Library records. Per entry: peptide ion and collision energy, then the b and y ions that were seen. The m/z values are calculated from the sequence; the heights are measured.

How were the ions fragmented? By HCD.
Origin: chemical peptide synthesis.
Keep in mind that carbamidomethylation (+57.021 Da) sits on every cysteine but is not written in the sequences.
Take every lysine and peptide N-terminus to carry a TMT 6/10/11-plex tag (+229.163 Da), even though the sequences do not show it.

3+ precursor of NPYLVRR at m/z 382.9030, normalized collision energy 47
344.2131 1000 = b1; 175.1190 470 = y1; 441.2659 60 = b2;
402.2480 30 = y6^2+; 604.3292 30 = b3; 353.7216 20 = y5^2+;
430.2885 20 = y3; 706.4359 20 = y5; 543.3726 10 = y4

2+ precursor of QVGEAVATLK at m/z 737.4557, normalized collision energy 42
358.2288 1000 = b1; 376.2757 490 = y1; 714.3984 470 = b5;
643.3613 460 = b4; 661.4446 270 = y4; 813.4668 270 = b6;
457.2972 250 = b2; 590.4075 210 = y3; 489.3598 200 = y2;
514.3187 160 = b3; 884.5039 130 = b7; 760.5130 100 = y5;
1017.6142 80 = y8; 831.5501 70 = y6; 985.5516 70 = b8;
1116.6826 70 = y9; 960.5927 20 = y7

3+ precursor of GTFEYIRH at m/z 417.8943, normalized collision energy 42
388.2393 1000 = b2; 287.1917 490 = b1; 156.0768 380 = y1;
535.3077 270 = b3; 425.2619 220 = y3; 312.1779 160 = y2;
588.3253 150 = y4; 664.3503 120 = b4; 717.3679 30 = y5